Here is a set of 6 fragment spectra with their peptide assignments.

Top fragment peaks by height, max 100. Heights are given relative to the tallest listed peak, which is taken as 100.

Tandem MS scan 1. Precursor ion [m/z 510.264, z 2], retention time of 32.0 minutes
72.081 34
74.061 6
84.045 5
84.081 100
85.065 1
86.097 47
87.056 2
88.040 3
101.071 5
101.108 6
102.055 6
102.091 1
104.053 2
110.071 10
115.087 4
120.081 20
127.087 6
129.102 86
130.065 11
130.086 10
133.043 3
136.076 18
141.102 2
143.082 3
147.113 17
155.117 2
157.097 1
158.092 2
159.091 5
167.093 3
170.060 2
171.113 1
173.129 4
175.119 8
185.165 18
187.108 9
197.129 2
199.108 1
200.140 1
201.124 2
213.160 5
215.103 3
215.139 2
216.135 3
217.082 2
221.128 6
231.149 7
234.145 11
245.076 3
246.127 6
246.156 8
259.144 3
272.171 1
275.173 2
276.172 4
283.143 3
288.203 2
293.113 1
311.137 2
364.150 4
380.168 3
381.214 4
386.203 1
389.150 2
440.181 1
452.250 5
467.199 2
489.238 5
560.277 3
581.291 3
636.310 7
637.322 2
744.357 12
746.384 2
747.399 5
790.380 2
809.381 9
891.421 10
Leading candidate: KFYEAFSK - 0.99
Residues whose order the peaks leave open: none
Annotation: K-NH3 immonium 84.08, y1-H2O 129.10, F immonium 120.08, Y immonium 136.08, y1 147.11, y6 744.36, y2 234.15, y1-NH3 130.09, y7 891.42, a1 101.11, E immonium 102.06, y4 452.25, E-H2O immonium 84.05, y3 381.21, int. YEA 364.15, b2 276.17, y2-H2O 216.14, b2-NH3 259.14, y5 581.29, int. FYE 440.18

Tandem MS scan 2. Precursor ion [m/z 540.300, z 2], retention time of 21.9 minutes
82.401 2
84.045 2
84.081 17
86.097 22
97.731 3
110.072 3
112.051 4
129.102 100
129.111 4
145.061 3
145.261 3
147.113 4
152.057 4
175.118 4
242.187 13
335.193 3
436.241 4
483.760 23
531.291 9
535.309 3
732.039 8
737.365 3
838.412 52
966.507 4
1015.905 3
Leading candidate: IKTSDVTSTK - 0.99
Residues whose order the peaks leave open: S4-D5, S8-T9
Annotation: y1-H2O 129.10, y8 838.41, y9²⁺ 483.76, L/I immonium 86.10, K-NH3 immonium 84.08, b2 242.19, precursor-H2O²⁺ 531.29, y1 147.11, y9 966.51, y4 436.24, y3 335.19, y5 535.31, y7 737.37

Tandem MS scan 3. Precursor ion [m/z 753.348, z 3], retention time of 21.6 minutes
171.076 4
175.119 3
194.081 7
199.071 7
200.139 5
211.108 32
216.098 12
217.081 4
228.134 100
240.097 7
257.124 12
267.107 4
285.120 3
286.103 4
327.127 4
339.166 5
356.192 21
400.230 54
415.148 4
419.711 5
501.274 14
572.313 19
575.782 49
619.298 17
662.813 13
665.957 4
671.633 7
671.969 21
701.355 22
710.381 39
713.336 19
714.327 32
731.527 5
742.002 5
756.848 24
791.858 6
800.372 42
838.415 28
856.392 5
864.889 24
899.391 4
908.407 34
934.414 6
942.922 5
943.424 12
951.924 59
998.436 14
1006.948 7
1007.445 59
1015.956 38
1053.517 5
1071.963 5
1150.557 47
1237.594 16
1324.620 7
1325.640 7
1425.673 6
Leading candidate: VQQSSESSTSSPSQHEATPGAR - 0.99
Residues whose order the peaks leave open: V1-Q2, S13-Q14, P19-G20
Annotation: b2 228.13, y19²⁺ 951.92, y20-NH3²⁺ 1007.45, y4 400.23, y11²⁺ 575.78, y11 1150.56, y16²⁺ 800.37, y20²⁺ 1015.96, y18²⁺ 908.41, b2-NH3 211.11, y8 838.42, y17²⁺ 864.89, y15²⁺ 756.85, y7 701.36, b3 356.19, y14²⁺ 713.34, y6 572.31, y12²⁺ 619.30, y12 1237.59, y5 501.27, b20-NH3²⁺ 998.44, y13²⁺ 662.81, int. QQ 257.12, int. QS 216.10, int. SE-H2O 199.07, y13 1324.62, b20²⁺ 1006.95, b9 934.41, y14 1425.67, y16-NH3²⁺ 791.86, b3-NH3 339.17, y19-H2O²⁺ 942.92, y8²⁺ 419.71, y10 1053.52, a2 200.14, int. SE 217.08, y18-H2O²⁺ 899.39, int. HE 267.11, y1 175.12

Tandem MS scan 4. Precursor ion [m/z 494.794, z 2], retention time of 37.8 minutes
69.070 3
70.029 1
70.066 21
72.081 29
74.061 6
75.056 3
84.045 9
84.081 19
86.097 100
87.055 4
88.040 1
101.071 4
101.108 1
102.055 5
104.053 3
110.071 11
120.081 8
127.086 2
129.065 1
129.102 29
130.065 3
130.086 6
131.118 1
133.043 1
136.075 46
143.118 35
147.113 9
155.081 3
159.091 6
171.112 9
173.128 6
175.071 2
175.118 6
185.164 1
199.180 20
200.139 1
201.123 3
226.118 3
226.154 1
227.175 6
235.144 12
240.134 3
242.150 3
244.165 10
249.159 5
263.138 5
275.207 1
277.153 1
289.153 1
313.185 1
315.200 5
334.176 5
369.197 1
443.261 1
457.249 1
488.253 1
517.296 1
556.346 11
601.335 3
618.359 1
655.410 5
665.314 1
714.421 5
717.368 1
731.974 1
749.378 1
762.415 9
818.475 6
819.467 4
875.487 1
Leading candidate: GIYVIQAPK - 0.99
Residues whose order the peaks leave open: G1-I2
Annotation: L/I immonium 86.10, Y immonium 136.08, a2 143.12, y1-H2O 129.10, V immonium 72.08, P immonium 70.07, K-NH3 immonium 84.08, int. YV-CO 235.14, y5 556.35, y2 244.17, b2 171.11, y1 147.11, Q-NH3 immonium 84.05, y7 818.48, y1-NH3 130.09, int. YV 263.14, y3 315.20, b3 334.18, y6 655.41, int. IY-CO 249.16, Q immonium 101.07, int. IQ 242.15, y4 443.26, int. IQA 313.19, int. IY 277.15, K immonium 101.11, y2-H2O 226.15

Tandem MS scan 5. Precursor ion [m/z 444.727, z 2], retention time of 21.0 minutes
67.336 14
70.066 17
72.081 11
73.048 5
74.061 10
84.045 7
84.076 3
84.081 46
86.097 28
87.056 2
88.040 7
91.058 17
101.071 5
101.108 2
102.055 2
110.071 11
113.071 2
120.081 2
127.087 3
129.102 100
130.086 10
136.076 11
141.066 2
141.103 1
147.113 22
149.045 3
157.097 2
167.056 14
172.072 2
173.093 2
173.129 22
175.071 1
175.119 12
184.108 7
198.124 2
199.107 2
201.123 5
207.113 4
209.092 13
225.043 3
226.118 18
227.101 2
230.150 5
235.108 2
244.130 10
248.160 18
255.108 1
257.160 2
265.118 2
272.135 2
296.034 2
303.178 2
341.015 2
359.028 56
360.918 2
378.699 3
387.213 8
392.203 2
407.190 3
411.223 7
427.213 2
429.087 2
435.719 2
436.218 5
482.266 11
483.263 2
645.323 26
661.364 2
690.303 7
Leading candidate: DKYAYTK - 0.99
Residues whose order the peaks leave open: none
Annotation: y1-H2O 129.10, K-NH3 immonium 84.08, y5 645.32, y1 147.11, y2 248.16, b2-H2O 226.12, Y immonium 136.08, T immonium 74.06, b2 244.13, y1-NH3 130.09, y6²⁺ 387.21, y3 411.22, a1 88.04, precursor-NH3²⁺ 436.22, y2-H2O 230.15, y6-NH3²⁺ 378.70, b3 407.19, precursor-H2O²⁺ 435.72, b2-NH3 227.10, K immonium 101.11

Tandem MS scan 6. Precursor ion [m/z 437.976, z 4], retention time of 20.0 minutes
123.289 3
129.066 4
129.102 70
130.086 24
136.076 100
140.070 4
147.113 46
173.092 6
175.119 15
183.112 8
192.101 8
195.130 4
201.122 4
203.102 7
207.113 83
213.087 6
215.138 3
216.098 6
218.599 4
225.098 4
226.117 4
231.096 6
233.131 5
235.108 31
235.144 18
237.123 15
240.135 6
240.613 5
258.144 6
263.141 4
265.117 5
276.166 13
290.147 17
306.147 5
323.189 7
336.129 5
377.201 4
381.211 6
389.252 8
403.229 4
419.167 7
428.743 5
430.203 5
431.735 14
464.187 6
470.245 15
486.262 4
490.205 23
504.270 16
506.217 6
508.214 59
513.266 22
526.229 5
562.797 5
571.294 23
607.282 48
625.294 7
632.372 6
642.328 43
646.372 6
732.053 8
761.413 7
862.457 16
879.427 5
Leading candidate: ESHTAVVYTEKDNKK - 0.99
Residues whose order the peaks leave open: E1-A5, N13-K14
Annotation: Y immonium 136.08, y1-H2O 129.10, b5-H2O 508.21, b6-H2O 607.28, y1 147.11, y1-NH3 130.09, y8²⁺ 513.27, int. VY-CO 235.14, y7 862.46, y4 504.27, int. YT-CO 237.12, y7²⁺ 431.74, y3 389.25, y6 761.41, int. TE-CO 203.10, b6 625.29, int. EK-H2O 240.14, int. TE 231.10, y5 632.37, int. EK 258.14, y6²⁺ 381.21, int. TA 173.09, int. TE-H2O 213.09, b5 526.23, int. YT 265.12, b3-H2O 336.13, y9²⁺ 562.80, y4-H2O 486.26, y3²⁺ 195.13, int. SH 225.10, int. VY 263.14

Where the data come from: Organism: Homo sapiens. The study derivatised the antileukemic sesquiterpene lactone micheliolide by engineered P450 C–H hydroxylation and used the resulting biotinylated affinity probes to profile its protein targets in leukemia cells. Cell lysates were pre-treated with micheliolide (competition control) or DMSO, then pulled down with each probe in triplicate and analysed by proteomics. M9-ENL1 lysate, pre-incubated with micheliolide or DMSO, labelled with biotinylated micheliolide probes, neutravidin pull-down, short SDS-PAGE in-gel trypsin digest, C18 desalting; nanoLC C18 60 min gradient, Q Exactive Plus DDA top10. The sample: strain: M9-ENL1; material: cell lysate; extract: neutravidin pull-down with biotinylated micheliolide probe. Proteins were subjected to digestion with trypsin. The fragmentation method was HCD, and the measurements were made on Q Exactive Plus.